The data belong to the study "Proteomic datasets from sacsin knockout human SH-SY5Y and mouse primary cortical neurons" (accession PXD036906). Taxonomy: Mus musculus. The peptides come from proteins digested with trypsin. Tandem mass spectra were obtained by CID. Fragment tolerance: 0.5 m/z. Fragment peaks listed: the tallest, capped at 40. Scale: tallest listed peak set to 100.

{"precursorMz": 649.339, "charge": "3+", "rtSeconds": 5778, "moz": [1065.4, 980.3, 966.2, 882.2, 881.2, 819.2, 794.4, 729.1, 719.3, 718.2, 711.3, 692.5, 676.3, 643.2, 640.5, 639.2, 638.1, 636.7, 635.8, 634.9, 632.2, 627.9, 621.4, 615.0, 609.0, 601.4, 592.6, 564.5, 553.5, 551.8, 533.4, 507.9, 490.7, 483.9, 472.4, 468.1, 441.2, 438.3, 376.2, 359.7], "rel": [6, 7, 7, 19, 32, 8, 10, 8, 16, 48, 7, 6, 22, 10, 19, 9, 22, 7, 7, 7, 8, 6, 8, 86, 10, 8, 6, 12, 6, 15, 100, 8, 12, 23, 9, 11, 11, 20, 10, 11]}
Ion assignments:
359.7: y6++
441.2: y7++ or b3-H2O+
483.9: b7++
490.7: y8++
507.9: y4+
533.4: b8++
564.5: y9++
615.0: b9++
643.2: p-H2O+++
718.2: y6+
719.3: y6+ isotope
819.2: b6+
881.2: y7+
882.2: y7+ isotope
966.2: b7+
980.3: y8+
1065.4: b8+
Peptide: (tmt)-GATSLC(cam)FVYPLDFAR
Probability correct: 99%
Lower-ranked matches: none in contention
Bond coverage: 5 of 14 | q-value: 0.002 | Peptide ends: one end was not made by the enzyme